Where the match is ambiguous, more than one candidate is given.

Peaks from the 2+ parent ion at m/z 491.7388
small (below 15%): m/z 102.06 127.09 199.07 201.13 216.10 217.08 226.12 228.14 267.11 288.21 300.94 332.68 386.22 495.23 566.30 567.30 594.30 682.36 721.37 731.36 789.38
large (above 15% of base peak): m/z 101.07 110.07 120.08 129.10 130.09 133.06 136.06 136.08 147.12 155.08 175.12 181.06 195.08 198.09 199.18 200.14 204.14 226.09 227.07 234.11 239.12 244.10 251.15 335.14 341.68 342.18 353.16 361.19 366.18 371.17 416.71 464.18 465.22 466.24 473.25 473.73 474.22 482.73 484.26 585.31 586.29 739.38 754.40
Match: QDGPTLHTN - almost certain
Chemical formula: C40H63N13O16; Calculated mass: 981.4516 Da; Mass error: +11.7 ppm; Explained intensity: 49%; Cleavages seen: 7 of 8; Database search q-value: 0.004; Cleavage: one end was not made by the enzyme; Order taken from the database: Q1-D2
Matched peaks:
101.07	a1
110.07	Imm-H
127.09	GP-CO internal
133.06	y1
155.08	GP internal
216.10	a2
217.08	y2-NH3
226.09	b2-H2O
227.07	b2-NH3
234.11	y2
239.12	HT internal
244.10	b2
251.15	LH internal
332.68	y6-H2O(2+)
341.68	y6(2+)
353.16	y3-H2O
361.19	y7-H2O(2+)
366.18	b7-H2O(2+)
371.17	y3
416.71	b8-H2O(2+)
466.24	y4-H2O
482.73	precursor-H2O(2+)
484.26	y4
567.30	y5-H2O
585.31	y5
594.30	b6-H2O
682.36	y6
731.36	b7-H2O
739.38	y7

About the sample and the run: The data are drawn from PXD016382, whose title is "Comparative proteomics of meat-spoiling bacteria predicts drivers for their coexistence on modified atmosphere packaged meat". Experimental condition: material: bacterial cells; medium: meat simulation medium; time: exponential growth phase. Cleaved with trypsin. MS instrument: Q Exactive HF-X | fragmentation: HCD.